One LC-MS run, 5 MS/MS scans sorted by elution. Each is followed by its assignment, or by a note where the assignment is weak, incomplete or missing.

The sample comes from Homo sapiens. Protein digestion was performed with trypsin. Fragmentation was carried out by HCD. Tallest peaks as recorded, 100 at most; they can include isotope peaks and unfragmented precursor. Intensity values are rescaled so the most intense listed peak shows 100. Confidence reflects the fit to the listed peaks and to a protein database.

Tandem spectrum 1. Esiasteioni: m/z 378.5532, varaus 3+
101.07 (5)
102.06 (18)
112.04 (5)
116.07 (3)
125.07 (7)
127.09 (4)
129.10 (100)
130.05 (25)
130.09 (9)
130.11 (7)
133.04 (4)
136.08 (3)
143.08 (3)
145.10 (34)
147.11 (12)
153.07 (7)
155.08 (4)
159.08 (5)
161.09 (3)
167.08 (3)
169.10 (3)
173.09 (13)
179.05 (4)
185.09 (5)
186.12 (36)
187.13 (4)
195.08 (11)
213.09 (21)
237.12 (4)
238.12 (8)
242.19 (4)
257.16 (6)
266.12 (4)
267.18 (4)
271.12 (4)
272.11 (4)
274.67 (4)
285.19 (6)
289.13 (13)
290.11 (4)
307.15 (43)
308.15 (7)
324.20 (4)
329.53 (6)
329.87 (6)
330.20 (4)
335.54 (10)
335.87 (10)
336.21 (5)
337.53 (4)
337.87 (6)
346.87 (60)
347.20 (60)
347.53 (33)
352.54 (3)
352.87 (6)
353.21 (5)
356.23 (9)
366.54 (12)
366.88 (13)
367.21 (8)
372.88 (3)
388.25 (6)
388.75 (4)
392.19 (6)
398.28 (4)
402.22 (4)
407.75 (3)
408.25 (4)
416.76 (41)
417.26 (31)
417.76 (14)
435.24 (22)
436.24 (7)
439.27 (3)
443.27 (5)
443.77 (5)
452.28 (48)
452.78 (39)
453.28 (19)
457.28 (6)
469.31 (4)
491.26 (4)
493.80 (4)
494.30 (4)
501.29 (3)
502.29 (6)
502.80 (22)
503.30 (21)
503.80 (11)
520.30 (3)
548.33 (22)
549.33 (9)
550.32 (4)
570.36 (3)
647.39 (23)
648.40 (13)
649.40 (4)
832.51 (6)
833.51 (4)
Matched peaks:
102.06 a1
129.10 y1-H2O
130.05 b1
130.09 y1-NH3
130.11 y1-H2O M+1
133.04 C(cam) immonium
147.11 y1
213.09 b2-H2O
257.16 int AGK
274.67 y4++
285.19 int GKV
289.13 y2-H2O
307.15 y2
308.15 y2 M+1
324.20 y5++
335.54 y9+++
335.87 y9+++ M+1
336.21 y9+++ M+2
356.23 int AGKV
388.25 y6++
388.75 y6++ M+1
398.28 int GKVI
402.22 int IKC[Carbamidomethyl]
416.76 y7++
417.26 y7++ M+1
417.76 y7++ M+2
435.24 y3
436.24 y3 M+1
452.28 y8++
452.78 y8++ M+1
453.28 y8++ M+2
493.80 y9-H2O++
494.30 y9-H2O++ M+1
501.29 int VIKC[Carbamidomethyl]
502.80 y9++
503.30 y9++ M+1
503.80 y9++ M+2
548.33 y4
549.33 y4 M+1
647.39 y5
648.40 y5 M+1
649.40 y5 M+2
832.51 y7
833.51 y7 M+1
Interpretation: [Acetyl]-STAGKVIKC[Carbamidomethyl]K
Conf.: 99%
Modified residues: acetylation on the N-terminus and carbamidomethylation on C9; Cleavages seen: 9 of 9; Stretches of unproven order: none

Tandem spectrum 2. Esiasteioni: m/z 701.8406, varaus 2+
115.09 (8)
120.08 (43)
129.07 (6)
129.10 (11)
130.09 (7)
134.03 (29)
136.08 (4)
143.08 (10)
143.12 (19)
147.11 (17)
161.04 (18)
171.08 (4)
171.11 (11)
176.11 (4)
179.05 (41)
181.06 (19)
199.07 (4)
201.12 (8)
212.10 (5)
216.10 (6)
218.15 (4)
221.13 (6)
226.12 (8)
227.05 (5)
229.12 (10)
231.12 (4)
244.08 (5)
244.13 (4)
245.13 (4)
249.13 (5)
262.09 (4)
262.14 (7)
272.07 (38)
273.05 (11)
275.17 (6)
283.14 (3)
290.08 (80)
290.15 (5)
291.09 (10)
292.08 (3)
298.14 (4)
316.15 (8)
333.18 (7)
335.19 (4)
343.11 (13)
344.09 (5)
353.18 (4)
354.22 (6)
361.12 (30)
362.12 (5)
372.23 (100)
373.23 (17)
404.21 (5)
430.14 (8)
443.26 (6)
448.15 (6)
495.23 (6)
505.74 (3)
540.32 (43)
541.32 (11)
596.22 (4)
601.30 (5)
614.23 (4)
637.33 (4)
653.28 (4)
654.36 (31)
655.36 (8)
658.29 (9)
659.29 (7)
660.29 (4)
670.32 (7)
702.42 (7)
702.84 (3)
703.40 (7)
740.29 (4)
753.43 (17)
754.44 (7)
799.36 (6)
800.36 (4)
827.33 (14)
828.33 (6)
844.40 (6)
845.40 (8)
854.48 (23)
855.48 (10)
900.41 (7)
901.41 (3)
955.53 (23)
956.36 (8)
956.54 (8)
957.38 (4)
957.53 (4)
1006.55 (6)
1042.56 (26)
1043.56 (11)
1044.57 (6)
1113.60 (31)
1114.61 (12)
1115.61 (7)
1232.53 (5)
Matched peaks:
129.07 int GA
129.10 y1-H2O
130.09 y1-NH3
147.11 y1
201.12 y2-NH3
212.10 int NP
218.15 y2
226.12 int APG
262.09 a2
272.07 b2-H2O
273.05 b2-NH3
275.17 y3
283.14 int NPA
290.08 b2
291.09 b2 M+1
343.11 b3-H2O
344.09 b3-NH3
354.22 y4-H2O
361.12 b3
362.12 b3 M+1
372.23 y4
373.23 y4 M+1
430.14 b4-H2O
443.26 y5
448.15 b4
540.32 y6
541.32 y6 M+1
637.33 y7-NH3
654.36 y7
655.36 y7 M+1
753.43 y8
754.44 y8 M+1
854.48 y9
855.48 y9 M+1
955.53 y10
1042.56 y11
1043.56 y11 M+1
1044.57 y11 M+2
1113.60 y12
1114.61 y12 M+1
1115.61 y12 M+2
Interpretation: C[Carbamidomethyl]Q[Deamidated]ASTTVNPAPGAK
Conf.: 99%
Modified residues: carbamidomethylation on C1 and deamidation on Q2; Cleavages seen: 12 of 13; Stretches of unproven order: C1-Q2

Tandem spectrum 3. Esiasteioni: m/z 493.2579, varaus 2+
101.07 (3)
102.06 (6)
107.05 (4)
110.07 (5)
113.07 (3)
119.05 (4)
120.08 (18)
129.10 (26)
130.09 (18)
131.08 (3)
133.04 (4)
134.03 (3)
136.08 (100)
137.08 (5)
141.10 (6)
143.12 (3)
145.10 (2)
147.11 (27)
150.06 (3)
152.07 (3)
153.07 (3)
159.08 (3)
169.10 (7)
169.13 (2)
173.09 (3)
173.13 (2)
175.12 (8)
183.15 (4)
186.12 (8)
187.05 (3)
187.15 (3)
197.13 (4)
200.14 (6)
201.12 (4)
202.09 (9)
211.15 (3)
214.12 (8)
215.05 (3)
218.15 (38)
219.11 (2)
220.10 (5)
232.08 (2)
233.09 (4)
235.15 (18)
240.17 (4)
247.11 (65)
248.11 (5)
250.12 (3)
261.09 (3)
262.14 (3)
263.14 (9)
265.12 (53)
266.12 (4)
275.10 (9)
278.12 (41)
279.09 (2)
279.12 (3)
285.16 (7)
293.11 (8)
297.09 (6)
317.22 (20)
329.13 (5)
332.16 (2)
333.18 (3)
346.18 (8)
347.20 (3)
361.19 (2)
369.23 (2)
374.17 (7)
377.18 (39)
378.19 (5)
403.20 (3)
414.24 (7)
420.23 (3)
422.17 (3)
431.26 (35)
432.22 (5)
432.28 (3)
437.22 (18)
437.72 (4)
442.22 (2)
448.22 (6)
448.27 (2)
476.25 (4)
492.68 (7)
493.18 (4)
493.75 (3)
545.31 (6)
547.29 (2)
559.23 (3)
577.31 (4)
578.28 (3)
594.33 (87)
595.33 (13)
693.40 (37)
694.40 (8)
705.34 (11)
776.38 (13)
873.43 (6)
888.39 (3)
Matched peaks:
102.06 a1
129.10 y1-H2O
130.09 y1-NH3
136.08 Y immonium
137.08 Y immonium M+1
147.11 y1
186.12 int NV-CO
200.14 y2-H2O
201.12 y2-NH3
214.12 int NV
218.15 y2
235.15 int YV-CO
250.12 int YN-CO
263.14 int YV
265.12 a2
266.12 a2 M+1
275.10 b2-H2O
278.12 int YN
279.12 int YN M+1
285.16 int NVA
293.11 b2
317.22 y3
347.20 y6++
374.17 b3-H2O
377.18 int VYN
378.19 int VYN M+1
414.24 y4-NH3
431.26 y4
448.22 int YNVA
476.25 int VYNV
577.31 y5-NH3
594.33 y5
595.33 y5 M+1
693.40 y6
694.40 y6 M+1
Interpretation: Q[Deamidated]YVYNVAK
Conf.: 99%
Modified residues: deamidation on Q1; Cleavages seen: 6 of 7; Stretches of unproven order: Q1-Y2

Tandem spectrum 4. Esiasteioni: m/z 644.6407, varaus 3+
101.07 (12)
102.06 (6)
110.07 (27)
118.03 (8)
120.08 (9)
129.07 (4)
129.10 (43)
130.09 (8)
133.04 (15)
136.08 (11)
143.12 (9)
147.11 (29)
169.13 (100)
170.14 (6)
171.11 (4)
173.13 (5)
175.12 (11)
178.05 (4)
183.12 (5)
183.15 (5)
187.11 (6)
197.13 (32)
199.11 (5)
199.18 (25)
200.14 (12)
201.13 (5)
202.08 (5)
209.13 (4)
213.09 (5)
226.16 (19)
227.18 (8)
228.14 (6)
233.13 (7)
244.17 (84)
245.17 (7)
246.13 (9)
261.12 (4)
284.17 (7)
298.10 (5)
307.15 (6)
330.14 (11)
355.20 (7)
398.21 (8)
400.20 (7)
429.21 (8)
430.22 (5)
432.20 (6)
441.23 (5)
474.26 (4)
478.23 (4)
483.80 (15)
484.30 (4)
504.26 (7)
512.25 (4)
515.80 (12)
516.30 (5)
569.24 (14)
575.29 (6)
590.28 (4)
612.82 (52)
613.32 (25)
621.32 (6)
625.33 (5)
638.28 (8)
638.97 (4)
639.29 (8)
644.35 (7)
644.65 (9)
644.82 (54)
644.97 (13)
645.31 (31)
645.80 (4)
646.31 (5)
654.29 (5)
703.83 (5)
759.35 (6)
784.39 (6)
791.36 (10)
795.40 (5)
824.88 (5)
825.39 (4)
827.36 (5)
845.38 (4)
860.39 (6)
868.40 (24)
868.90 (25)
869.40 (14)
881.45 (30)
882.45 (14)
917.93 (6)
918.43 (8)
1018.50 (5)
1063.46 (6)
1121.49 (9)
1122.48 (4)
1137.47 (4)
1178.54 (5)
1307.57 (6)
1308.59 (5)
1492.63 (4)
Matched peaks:
101.07 Q immonium
102.06 E immonium
110.07 H immonium
120.08 F immonium
129.10 y1-H2O
130.09 y1-NH3
133.04 C(cam) immonium
136.08 Y immonium
147.11 y1
169.13 a2
170.14 a2 M+1
187.11 y3++
197.13 b2
200.14 int QV-CO
202.08 int SN
226.16 y2-H2O
228.14 int QV
233.13 int PY-CO
244.17 y2
245.17 y2 M+1
261.12 int PY
284.17 b3
298.10 int C[Carbamidomethyl]H
330.14 int SNQ
355.20 y3-H2O
398.21 b4
429.21 int VSNQ
430.22 int VSNQ M+1
441.23 y7++
474.26 y4
621.32 y5
625.33 b6
638.28 int PYFTQ[Deamidated]
638.97 p-NH3+++
654.29 y10++
703.83 y11++
759.35 y12-NH3++
784.39 y6
824.88 y13++
825.39 y13++ M+1
868.40 y14++
868.90 y14++ M+1
869.40 y14++ M+2
881.45 y7
882.45 y7 M+1
917.93 y15++
918.43 y15++ M+1
1018.50 y8
1178.54 y9
1307.57 y10
1308.59 y10 M+1
Interpretation: PVSNQVEC[Carbamidomethyl]HPYFTQ[Deamidated]PK
Conf.: 99%
Modified residues: carbamidomethylation on C8 and deamidation on Q14; Cleavages seen: 15 of 15; Stretches of unproven order: none

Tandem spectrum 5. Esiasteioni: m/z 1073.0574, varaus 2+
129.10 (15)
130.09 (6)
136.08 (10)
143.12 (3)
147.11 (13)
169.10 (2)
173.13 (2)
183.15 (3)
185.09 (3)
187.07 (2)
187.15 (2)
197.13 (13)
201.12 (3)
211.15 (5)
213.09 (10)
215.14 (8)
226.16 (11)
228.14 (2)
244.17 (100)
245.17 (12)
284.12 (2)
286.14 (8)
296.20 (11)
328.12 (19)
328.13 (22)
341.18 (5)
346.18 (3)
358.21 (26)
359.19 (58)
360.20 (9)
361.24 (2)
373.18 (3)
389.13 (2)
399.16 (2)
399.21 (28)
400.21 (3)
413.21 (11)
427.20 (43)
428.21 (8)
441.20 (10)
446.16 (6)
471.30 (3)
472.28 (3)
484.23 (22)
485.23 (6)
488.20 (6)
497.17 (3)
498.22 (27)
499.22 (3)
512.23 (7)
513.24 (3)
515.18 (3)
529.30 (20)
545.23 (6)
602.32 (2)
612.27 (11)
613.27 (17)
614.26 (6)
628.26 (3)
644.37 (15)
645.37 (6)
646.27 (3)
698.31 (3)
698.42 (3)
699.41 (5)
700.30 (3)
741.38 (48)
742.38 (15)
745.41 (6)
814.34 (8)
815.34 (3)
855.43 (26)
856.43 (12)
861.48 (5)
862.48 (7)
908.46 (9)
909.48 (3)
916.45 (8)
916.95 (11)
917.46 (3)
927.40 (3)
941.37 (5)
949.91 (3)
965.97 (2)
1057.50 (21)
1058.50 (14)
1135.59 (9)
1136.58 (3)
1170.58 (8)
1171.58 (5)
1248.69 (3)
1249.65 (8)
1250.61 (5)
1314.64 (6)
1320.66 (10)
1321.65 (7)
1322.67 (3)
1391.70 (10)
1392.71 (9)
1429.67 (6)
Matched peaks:
129.10 y1-H2O
130.09 y1-NH3
136.08 Y immonium
147.11 y1
187.15 a2
197.13 b2-H2O
215.14 b2
296.20 b3-H2O
328.12 int PDD
341.18 y3-H2O
359.19 y3
360.20 y3 M+1
413.21 int TVPD
441.20 int PDDI
472.28 y4
512.23 int PDDIA
699.41 y6
862.48 y7
916.45 y16++
916.95 y16++ M+1
917.46 y16++ M+2
965.97 y17++
1135.59 y9
1249.65 y10
1320.66 y11
1391.70 y12
1392.71 y12 M+1
1429.67 b13-NH3
Interpretation: LTVPDDIAANC[Carbamidomethyl]IYLNIPN[Deamidated]K
Conf.: 60%
Could also be: LTVPDDIAANC[Carbamidomethyl]IYLN[Deamidated]IPNK (confidence 35%)